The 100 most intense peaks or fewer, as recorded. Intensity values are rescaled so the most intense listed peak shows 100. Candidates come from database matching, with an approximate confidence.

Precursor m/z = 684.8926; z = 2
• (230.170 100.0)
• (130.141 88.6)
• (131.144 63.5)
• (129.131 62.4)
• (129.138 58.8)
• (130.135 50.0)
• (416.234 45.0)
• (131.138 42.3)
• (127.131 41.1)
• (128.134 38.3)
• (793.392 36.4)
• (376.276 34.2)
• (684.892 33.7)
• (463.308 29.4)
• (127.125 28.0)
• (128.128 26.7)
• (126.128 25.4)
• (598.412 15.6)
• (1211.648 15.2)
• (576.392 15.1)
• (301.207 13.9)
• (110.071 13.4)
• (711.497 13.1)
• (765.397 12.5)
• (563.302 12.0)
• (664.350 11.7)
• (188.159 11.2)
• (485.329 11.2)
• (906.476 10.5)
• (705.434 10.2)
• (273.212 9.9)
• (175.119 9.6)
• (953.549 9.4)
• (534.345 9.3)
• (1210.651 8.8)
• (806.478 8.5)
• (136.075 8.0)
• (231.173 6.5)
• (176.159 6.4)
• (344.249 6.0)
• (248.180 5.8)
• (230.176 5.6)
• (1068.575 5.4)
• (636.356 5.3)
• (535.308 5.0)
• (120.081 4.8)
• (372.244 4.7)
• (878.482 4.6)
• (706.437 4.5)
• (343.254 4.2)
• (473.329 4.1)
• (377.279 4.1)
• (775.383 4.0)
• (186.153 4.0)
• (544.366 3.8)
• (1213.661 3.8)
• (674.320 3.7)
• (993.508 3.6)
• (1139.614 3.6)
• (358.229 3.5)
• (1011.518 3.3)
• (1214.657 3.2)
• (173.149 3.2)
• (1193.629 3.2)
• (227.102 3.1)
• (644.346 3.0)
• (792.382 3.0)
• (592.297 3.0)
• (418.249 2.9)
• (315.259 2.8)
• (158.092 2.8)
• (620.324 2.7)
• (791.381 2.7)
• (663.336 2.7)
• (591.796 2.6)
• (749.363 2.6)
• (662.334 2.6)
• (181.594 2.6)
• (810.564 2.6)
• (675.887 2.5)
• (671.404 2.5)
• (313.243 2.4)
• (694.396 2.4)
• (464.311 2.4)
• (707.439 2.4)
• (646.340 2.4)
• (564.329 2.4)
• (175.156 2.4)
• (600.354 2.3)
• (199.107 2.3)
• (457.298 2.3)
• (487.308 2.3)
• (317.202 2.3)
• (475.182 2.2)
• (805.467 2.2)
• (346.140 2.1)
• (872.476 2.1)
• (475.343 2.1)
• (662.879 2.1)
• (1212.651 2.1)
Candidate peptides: {"(tmt)-ADFTEISK(tmt)": "confident"}
Calculated monoisotopic mass: 1367.7702 Da
Backbone bonds with an ion: 7 of 7
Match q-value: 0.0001
Neutral mass: 1367.771 Da
Annotation: Imm-F at 120.081; tag reporter at 126.128; tag reporter at 127.125; tag reporter at 127.131; tag reporter at 128.128; tag reporter at 128.134; tag reporter at 129.131; tag reporter at 129.138; tag reporter at 130.135; tag reporter at 130.141; tag reporter at 131.138; tag reporter at 131.144; tag ion at 230.170; tag ion isotope at 231.173; a1 at 273.212; b1 at 301.207; y1 at 376.276; y1 isotope at 377.279; b2 at 416.234; y2 at 463.308; y2 isotope at 464.311; a3 at 535.308; b3 at 563.302; y3 at 576.392; a4 at 636.356; b4-H2O at 646.340; b4 at 664.350; precursor-H2O++ at 675.887; precursor++ at 684.892; y4 at 705.434; y4 isotope at 706.437; y4 2nd isotope at 707.439; a5 at 765.397; b5-H2O at 775.383; b5 at 793.392; y5 at 806.478; a6 at 878.482; b6 at 906.476; y6 at 953.549; b7 at 993.508; y7 at 1068.575

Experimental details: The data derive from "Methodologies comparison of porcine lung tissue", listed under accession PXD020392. The biological source of the sample is Sus scrofa domesticus. Recorded for this sample: material: lung tissue; tmt mix: control and hydrogen sulfide inhalation lung samples; fraction: fraction 4. The digestion used trypsin. Acquired on Orbitrap Fusion Lumos with HCD.